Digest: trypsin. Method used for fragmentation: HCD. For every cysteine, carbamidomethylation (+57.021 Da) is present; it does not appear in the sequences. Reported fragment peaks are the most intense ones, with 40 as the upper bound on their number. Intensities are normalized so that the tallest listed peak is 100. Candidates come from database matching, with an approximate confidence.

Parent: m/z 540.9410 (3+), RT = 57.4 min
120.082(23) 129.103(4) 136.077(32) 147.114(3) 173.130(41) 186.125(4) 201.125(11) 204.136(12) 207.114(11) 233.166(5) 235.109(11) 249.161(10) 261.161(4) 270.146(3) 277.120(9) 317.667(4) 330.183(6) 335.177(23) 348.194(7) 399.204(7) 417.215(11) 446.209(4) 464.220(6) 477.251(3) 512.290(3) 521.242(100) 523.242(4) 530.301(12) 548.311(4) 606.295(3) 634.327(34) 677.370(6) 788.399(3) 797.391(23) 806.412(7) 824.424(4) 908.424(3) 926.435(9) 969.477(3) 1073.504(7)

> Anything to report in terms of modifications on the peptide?
Negative.

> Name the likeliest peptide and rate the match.
SLSFLFEYIGEMGK
ID confidence: secure

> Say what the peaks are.
521.24 y5; 173.13 a2; 634.33 y6; 136.08 imm Y; 797.39 y7; 335.18 y3; 120.08 imm F; 204.14 y2; 530.30 b5-H2O; 417.22 b4-H2O; 201.13 b2; 207.11 int(SF-CO); 235.11 int(SF); 277.12 int(FE); 926.44 y8; 806.41 b7-H2O; 1073.50 y9; 399.20 y7²⁺; 348.19 int(LSF); 464.22 y4; 677.37 b6-H2O; 330.18 int(LSF-H2O); 233.17 int(FL-CO); 129.10 y1-H2O; 261.16 int(FL); 824.42 b7; 317.67 y6²⁺; 186.13 y2-H2O; 548.31 b5; 446.21 y4-H2O; 270.15 b3-H2O; 969.48 b8-H2O; 147.11 y1; 908.42 y8-H2O